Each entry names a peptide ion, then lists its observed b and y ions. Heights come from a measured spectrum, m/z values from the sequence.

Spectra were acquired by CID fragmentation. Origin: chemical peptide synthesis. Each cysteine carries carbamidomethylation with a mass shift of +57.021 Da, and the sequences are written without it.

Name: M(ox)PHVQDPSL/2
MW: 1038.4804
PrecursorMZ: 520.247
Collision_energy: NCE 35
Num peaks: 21
219.134 9 y2
241.115 1 b4++
245.095 5 b2
305.144 1 b5++
316.187 60 y3
362.658 1 b6++
382.154 2 b3
398.203 1 y7++
411.184 17 b7++
431.214 28 y4
446.730 3 y8++
454.700 100 b8++
481.223 5 b4
559.272 2 y5
609.281 31 b5
658.341 1 y6
724.308 79 b6
795.400 4 y7
821.361 10 b7
892.452 1 y8
908.393 22 b8

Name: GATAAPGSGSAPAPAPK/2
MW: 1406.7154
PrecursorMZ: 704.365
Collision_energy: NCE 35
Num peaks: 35
230.114 1 b3
244.166 4 y2
301.151 2 b4
315.203 1 y3
372.188 27 b5
398.222 1 y9++
412.255 7 y4
469.241 1 b6
470.248 1 y11++
483.293 1 y5
518.775 33 y12++
526.262 1 b7
554.293 11 y13++
580.345 13 y6
589.812 3 y14++
613.294 5 b8
640.336 4 y15++
651.382 4 y7
670.315 2 b9
675.854 1 y16++
738.414 3 y8
757.348 2 b10
795.436 9 y9
828.385 8 b11
882.468 4 y10
925.437 1 b12
939.489 4 y11
996.474 7 b13
1036.542 100 y12
1093.527 1 b14
1107.579 9 y13
1164.564 9 b15
1178.616 1 y14
1261.617 1 b16
1279.664 1 y15

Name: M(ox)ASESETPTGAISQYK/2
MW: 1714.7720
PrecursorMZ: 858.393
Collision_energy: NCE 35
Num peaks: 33
306.112 1 b3
310.176 5 y2
435.154 5 b4
438.235 3 y3
482.759 1 y9++
522.186 2 b5
525.267 31 y4
533.282 1 y10++
638.351 14 y5
641.320 1 y12++
651.229 6 b6
705.841 1 y13++
709.388 3 y6
749.357 7 y14++
752.277 22 b7
766.409 8 y7
784.876 2 y15++
849.329 37 b8
867.457 2 y8
950.377 3 b9
964.510 100 y9
1007.399 1 b10
1065.557 44 y10
1078.436 8 b11
1191.520 22 b12
1194.600 13 y11
1278.552 4 b13
1281.632 21 y12
1406.610 6 b14
1410.675 9 y13
1497.707 8 y14
1568.744 1 y15
1569.674 5 b15

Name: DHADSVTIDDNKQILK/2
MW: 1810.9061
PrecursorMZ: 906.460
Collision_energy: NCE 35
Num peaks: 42
253.093 1 b2
260.197 2 y2
324.130 8 b3
373.281 4 y3
420.198 1 b8++
439.157 17 b4
477.712 1 b9++
487.269 1 y8++
501.340 6 y4
526.189 7 b5
535.225 2 b10++
543.811 2 y9++
592.247 1 b11++
594.335 3 y10++
625.258 18 b6
629.434 3 y5
656.294 1 b12++
687.385 6 y12++
720.323 9 b13++
726.305 16 b7
743.477 25 y6
744.899 9 y13++
776.866 24 b14++
780.417 24 y14++
833.408 37 b15++
839.389 27 b8
848.947 100 y15++
858.504 30 y7
954.416 20 b9
973.531 41 y8
1069.443 18 b10
1086.615 25 y9
1183.486 7 b11
1187.663 67 y10
1286.731 17 y11
1311.581 11 b12
1373.763 33 y12
1439.640 2 b13
1488.790 17 y13
1552.724 12 b14
1559.828 10 y14
1665.808 4 b15

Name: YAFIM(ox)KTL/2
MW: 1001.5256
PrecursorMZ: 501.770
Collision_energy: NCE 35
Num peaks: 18
233.150 8 y2
235.108 48 b2
254.644 1 y4++
311.186 1 y5++
361.245 9 y3
382.176 28 b3
384.720 46 y6++
385.699 2 b6++
420.238 2 y7++
436.223 51 b7++
495.260 2 b4
508.280 15 y4
621.364 37 y5
642.296 8 b5
768.432 100 y6
770.391 12 b6
839.470 8 y7
871.438 27 b7

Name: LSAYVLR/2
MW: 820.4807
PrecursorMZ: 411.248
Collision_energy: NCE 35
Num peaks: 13
175.119 3 y1
201.123 37 b2
272.160 3 b3
288.203 9 y2
311.190 6 y5++
354.706 1 y6++
387.271 18 y3
435.224 5 b4
534.292 4 b5
550.335 31 y4
621.372 100 y5
647.376 2 b6
708.404 21 y6

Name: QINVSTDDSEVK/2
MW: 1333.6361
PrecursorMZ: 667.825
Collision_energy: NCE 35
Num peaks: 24
242.150 4 b2
246.181 3 y2
356.193 4 b3
375.224 1 y3
397.182 1 y7++
455.261 7 b4
462.256 5 y4
490.233 1 y9++
542.293 2 b5
547.254 2 y10++
577.283 4 y5
603.796 1 y11++
643.341 1 b6
692.310 9 y6
758.368 1 b7
793.357 18 y7
873.395 1 b8
880.389 100 y8
960.427 1 b9
979.458 9 y9
1089.469 1 b10
1093.501 23 y10
1188.538 1 b11
1206.585 1 y11